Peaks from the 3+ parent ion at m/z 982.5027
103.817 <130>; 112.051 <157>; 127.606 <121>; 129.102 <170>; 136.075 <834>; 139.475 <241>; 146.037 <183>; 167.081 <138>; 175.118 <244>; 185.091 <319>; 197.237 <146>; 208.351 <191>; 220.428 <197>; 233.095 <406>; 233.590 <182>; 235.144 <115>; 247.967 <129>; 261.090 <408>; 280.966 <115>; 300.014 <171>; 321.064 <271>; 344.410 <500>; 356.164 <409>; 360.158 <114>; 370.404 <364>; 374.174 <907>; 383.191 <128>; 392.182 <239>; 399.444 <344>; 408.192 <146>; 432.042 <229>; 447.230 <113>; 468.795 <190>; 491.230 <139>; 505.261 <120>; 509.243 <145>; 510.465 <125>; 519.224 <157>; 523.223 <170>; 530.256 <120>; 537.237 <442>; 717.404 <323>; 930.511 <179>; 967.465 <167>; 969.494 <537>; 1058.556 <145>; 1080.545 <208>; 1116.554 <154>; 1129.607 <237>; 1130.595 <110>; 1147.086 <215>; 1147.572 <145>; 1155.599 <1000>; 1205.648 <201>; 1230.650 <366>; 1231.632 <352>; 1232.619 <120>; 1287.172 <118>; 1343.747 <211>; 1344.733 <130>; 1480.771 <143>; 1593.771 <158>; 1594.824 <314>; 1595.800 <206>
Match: EMIYVPGDLFSVNHLTAQNVPNLFAR
Conf.: fairly confident, 90%
Modified residues: none
Precursor mass error: -1.5 ppm
Explained intensity: 47%
Bond coverage: 12 of 25
Measured neutral mass: 2944.486 Da
Annotation: 136.08 -> Imm-Y, 175.12 -> y(1), 233.10 -> a(2), 261.09 -> b(2), 356.16 -> b(3)-H2O, 374.17 -> b(3), 383.19 -> PGDL internal, 408.19 -> MIY internal, 509.24 -> a(4), 519.22 -> b(4)-H2O, 530.26 -> PGDLF internal, 537.24 -> b(4), 717.40 -> y(6), 930.51 -> y(8), 1058.56 -> y(9), 1129.61 -> y(10), 1147.09 -> y(21)-NH3^2, 1155.60 -> y(21)^2, 1230.65 -> y(11), 1343.75 -> y(12), 1594.82 -> y(14)

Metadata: Sample conditions: material: cell-free expression reaction (PURE system); time: 16 h at 37 °C; extract: tryptic digest. Protease: trypsin. These spectra were measured on Q Exactive.